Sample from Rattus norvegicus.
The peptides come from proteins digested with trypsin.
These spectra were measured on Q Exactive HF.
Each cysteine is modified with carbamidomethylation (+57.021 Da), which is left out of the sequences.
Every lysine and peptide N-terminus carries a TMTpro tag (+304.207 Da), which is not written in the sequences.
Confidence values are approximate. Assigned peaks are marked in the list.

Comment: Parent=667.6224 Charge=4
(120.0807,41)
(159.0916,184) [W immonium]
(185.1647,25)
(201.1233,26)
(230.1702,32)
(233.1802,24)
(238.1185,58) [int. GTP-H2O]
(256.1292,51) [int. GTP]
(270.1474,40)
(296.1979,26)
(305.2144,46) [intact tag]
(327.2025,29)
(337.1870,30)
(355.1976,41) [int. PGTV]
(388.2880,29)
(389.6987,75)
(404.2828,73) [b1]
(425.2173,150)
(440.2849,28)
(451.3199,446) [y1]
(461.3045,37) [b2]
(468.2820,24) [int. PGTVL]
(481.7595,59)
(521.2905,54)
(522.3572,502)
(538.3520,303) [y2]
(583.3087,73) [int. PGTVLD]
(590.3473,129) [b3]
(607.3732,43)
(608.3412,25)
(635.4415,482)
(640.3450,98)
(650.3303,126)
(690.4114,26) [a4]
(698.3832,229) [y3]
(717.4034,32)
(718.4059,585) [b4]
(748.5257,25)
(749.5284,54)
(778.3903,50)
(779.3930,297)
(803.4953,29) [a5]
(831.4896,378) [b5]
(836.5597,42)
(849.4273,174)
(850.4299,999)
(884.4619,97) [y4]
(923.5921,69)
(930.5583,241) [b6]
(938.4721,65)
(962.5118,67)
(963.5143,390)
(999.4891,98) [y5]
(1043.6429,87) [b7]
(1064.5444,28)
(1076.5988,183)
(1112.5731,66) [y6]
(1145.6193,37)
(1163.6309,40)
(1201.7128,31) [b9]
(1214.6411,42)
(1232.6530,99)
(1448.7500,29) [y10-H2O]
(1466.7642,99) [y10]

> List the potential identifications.
1. VGEQIVIGTPGTVLDWCSK, probability 99%

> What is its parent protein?
RNA helicase (Ddx19b, A0A8I6GAE6), residues 222 to 240; it is shared, with other genes numbering 2.

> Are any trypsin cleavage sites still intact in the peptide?
Zero missed sites.

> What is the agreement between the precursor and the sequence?
Since the calculated m/z is 667.6222, the error works out to +0.2 ppm.

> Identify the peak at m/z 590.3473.
m/z 590.3473: b3, the first 3 residues (VGE), charge 1+.